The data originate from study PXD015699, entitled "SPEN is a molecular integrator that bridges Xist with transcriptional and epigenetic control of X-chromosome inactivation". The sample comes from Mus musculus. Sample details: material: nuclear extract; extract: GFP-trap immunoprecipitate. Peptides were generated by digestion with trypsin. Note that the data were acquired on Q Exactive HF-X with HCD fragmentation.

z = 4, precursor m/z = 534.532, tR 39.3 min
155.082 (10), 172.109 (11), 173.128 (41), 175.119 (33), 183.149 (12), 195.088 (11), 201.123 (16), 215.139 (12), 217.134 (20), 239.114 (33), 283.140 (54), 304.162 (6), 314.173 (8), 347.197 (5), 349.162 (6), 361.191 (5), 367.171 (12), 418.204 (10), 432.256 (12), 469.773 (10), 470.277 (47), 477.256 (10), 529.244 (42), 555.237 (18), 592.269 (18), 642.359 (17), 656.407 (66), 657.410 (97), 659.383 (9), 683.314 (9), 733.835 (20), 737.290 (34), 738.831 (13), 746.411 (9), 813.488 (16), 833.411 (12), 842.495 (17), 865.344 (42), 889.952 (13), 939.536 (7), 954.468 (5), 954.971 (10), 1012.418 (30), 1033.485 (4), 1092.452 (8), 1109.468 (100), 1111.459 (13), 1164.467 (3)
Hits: {"KVELDEYRENISQVKER": "90%"}
Matched intensity: 12%; Bonds covered: 8 of 16; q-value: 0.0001; Source protein: Structural maintenance of chromosomes protein 5 (Smc5, Q8CG46); Residues whose order the peaks leave open: K1-V2, D5-I11, Q13-V14
Peaks accounted for:
175.119  y1
304.162  y2
432.256  y3
642.359  y5-NH3
659.383  y5
746.411  y6
833.411  y13++
889.952  y14++
954.468  y15++
954.971  y15++ isotope